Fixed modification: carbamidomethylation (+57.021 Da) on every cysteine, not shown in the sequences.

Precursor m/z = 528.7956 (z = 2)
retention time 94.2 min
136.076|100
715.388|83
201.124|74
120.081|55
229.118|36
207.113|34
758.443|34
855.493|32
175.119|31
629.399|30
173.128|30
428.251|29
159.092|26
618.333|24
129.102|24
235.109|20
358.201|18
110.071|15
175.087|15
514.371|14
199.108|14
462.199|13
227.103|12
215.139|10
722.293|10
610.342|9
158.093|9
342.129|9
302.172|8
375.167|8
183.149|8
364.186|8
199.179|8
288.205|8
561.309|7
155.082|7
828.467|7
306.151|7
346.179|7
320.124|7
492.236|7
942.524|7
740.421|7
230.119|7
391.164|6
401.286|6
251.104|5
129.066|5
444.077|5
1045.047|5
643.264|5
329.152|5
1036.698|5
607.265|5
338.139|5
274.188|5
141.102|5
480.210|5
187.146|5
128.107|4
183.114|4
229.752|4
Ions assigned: y6 715.388, a2 201.124, b2 229.118, y1 175.119, imm(W) 159.092, y5 618.333, y6²⁺ 358.201, y1-NH3 158.093, y4 561.309, y7 828.467, y2 274.188
ID: DLLPGWTVR
ID confidence: confident, 99%
Mods: none
Molecular formula: C49H77N13O13
Calculated monoisotopic mass: 1055.5764 Da
Precursor mass error: +0.3 ppm
Matched intensity: 31%
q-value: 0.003
Source protein: Atrial natriuretic peptide receptor 1 (NPR1, P16066)
Stretches of unproven order: D1-L2, W6-T7

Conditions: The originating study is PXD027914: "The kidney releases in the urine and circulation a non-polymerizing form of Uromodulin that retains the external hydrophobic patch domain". The sample material stems from Homo sapiens. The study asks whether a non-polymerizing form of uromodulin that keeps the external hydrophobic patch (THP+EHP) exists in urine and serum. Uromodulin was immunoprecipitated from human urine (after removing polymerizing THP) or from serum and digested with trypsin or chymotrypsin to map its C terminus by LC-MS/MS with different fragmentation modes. Sample conditions: material: urine; method: Orbitrap Exploris 480, FAIMS 3 compensation voltages, 180 min gradient. Protein digestion was performed with trypsin. Dissociation method: HCD.